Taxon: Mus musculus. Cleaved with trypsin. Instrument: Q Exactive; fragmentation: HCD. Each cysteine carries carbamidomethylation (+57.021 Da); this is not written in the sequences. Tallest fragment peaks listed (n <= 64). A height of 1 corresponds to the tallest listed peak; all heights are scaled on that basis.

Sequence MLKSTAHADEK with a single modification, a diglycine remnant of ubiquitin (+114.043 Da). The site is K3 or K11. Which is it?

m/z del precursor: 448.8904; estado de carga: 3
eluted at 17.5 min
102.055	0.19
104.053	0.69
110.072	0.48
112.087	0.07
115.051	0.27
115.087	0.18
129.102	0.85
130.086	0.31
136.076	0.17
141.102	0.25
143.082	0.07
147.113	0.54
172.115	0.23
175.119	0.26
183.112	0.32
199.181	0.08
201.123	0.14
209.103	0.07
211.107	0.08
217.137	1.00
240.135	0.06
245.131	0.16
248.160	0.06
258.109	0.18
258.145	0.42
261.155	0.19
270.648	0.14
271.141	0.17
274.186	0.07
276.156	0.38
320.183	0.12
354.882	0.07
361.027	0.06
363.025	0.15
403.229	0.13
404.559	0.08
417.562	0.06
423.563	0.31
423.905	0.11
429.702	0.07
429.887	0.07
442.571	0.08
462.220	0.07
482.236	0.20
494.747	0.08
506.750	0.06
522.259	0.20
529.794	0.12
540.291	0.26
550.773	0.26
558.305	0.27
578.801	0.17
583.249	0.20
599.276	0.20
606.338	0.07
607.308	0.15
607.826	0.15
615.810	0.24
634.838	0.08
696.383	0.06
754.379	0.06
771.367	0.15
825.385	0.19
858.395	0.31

The modified site is K3, giving MLK[+114.0429]STAHADEK. Supporting ion data: y1 at 147.113, y2 at 276.156 and y8 at 858.395. Fit: K3, not K11.

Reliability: firm, 99%
Fragment matches:
  217.137 a2
  129.102 y1-H2O
  104.053 Imm-M
  147.113 y1
  110.072 Imm-H
  258.145 y2-H2O
  276.156 y2
  130.086 y1-NH3
  858.395 y8
  550.773 y9(2+)
  599.276 y5
  102.055 Imm-E
  245.131 b2
  607.308 y10(2+)
  771.367 y7
  429.702 y8(2+)
  462.220 y4